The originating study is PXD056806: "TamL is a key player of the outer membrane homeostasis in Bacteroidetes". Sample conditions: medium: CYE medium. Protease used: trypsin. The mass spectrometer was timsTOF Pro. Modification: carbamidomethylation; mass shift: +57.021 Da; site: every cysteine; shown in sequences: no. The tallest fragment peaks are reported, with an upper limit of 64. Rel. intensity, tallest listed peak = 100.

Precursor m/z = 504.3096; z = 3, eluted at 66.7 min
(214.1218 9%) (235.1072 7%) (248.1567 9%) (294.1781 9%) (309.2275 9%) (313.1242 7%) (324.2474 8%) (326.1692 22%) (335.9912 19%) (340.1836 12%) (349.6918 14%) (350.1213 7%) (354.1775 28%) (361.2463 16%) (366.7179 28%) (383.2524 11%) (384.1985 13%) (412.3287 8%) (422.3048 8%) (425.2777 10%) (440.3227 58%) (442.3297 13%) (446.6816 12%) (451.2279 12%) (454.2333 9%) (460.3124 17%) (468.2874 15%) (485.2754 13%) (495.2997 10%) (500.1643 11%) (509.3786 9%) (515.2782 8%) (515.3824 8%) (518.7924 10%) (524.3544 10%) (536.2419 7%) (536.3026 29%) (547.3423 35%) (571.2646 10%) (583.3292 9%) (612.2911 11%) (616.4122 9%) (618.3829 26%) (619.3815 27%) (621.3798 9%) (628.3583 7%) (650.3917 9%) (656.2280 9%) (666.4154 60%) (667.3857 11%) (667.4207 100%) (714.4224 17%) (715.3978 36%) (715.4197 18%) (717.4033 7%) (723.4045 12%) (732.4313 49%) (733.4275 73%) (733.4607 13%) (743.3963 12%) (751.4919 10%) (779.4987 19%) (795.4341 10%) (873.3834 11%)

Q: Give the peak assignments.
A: [(248.1567, "y2+"), (326.1692, "int(VPE)"), (340.1836, "int(PEI)"), (361.2463, "y3+"), (366.7179, "y7++"), (412.3287, "a4+"), (422.3048, "b4-H2O+"), (440.3227, "b4+"), (460.3124, "y4+"), (536.3026, "y10++"), (547.3423, "y5+"), (618.3829, "y6+"), (666.4154, "b6+"), (714.4224, "y7-H2O+"), (715.3978, "y7-NH3+"), (732.4313, "y7+"), (779.4987, "b7+")]

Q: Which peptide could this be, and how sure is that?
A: KLVVPEINASVLTK
ID confidence: 0.99
Alternatives: none in contention

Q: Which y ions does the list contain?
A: y2, y3, y4, y5, y6, y7 and y10.

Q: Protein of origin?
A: Aspartate-semialdehyde dehydrogenase (asd, A0A1J7BVL8), residues 103 to 116.

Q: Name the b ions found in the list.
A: b4, b6 and b7.